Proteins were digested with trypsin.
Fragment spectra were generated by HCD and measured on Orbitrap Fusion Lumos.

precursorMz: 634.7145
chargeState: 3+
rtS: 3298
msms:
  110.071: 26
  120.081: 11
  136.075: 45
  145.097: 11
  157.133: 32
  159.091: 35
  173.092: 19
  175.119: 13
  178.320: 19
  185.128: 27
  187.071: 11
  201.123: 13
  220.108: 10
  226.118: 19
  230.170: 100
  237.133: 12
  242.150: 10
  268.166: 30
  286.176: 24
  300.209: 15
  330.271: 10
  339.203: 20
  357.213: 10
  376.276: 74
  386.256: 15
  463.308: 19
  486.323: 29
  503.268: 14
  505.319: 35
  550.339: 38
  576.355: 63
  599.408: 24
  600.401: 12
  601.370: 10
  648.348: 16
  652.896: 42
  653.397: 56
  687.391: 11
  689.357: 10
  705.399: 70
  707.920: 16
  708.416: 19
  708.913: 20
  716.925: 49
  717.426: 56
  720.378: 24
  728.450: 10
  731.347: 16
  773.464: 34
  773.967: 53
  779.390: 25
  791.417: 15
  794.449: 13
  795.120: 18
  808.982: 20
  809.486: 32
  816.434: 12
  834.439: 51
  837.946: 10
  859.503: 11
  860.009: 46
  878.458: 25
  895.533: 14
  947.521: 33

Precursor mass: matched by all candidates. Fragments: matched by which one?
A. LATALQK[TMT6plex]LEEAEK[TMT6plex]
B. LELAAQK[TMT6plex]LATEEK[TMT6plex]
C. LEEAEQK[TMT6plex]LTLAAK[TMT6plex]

A
Count of matched b and y ions: 14 for A, 3 for B and 1 for C.

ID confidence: high, 99%
Marked peaks: 376.276 y1 +K[TMT6plex], 505.319 y2 +E, 576.355 y3 +A, 705.399 y4 +E, 834.439 y5 +E, 947.521 y6 +L, 652.896 y7(2+) +K[TMT6plex], 716.925 y8(2+) +Q, 773.464 y9(2+) +L, 808.982 y10(2+) +A, 859.503 y11(2+) +T, 185.128 b2 +LA, 286.176 b3 +T, 357.213 b4 +A, 687.391 y4-H2O, 816.434 y5-H2O, 707.920 y8-H2O(2+), 708.416 y8-NH3(2+), 268.166 b3-H2O, 339.203 b4-H2O, 157.133 a2, 145.097 int. AT-CO, 173.092 int. AT, 242.150 int. LQ, 486.323 int. QK[TMT6plex], 599.408 int. LQK[TMT6plex], 728.450 int. QK[TMT6plex]LE, 230.170 cleaved tag, 653.397 y7(2+) iso1, 708.913 y8-NH3(2+) iso1, 717.426 y8(2+) iso1, 773.967 y9(2+) iso1, 809.486 y10(2+) iso1